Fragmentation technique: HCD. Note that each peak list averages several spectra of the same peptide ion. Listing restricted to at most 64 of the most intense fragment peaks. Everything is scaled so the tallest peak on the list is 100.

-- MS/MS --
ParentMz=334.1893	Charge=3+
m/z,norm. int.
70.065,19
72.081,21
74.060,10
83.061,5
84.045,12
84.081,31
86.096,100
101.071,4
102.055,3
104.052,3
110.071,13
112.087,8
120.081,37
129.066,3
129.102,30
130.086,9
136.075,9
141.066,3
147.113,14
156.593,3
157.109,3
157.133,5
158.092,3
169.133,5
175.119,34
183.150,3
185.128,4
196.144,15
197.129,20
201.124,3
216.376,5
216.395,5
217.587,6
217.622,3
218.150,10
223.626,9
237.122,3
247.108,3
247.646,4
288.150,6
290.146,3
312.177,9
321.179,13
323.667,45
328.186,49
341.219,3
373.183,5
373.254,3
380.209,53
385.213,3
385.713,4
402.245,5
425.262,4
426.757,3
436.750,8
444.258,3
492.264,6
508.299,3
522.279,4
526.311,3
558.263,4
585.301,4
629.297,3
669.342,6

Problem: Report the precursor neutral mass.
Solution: 999.546 Da, i.e. (m/z − 1.00728) × 3.

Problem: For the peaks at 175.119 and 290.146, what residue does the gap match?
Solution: Delta = 115.027; match: aspartate (D) (residue mass 115.027).

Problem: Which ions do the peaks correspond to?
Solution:
  84.05 imm. E-H2O
  86.10 imm. L/I
  101.07 a1
  102.06 imm. E
  112.09 imm. R-NH3
  157.11 y1-H2O
  157.13 int. LA-CO
  158.09 y1-NH3
  175.12 y1
  185.13 int. LA
  223.63 y3^2
  288.15 y4^2
  290.15 y2
  323.67 y5^2
  328.19 prec-H2O^3
  380.21 y6^2
  436.75 y7^2
  558.26 y4-NH3
  629.30 y5-NH3

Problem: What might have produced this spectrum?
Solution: {"QLLAERDR": "99%"}

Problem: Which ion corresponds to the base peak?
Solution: It is imm. L/I at m/z 86.096: the immonium ion of leucine or isoleucine.

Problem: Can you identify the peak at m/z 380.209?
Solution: m/z 380.209 = y6^2; the last 6 residues (LAERDR), charge 2+.

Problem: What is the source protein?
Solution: Malate synthase G (glcB, P37330), residues 52 to 59.

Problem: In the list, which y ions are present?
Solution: y1, y2, y3, y4, y5, y6 and y7.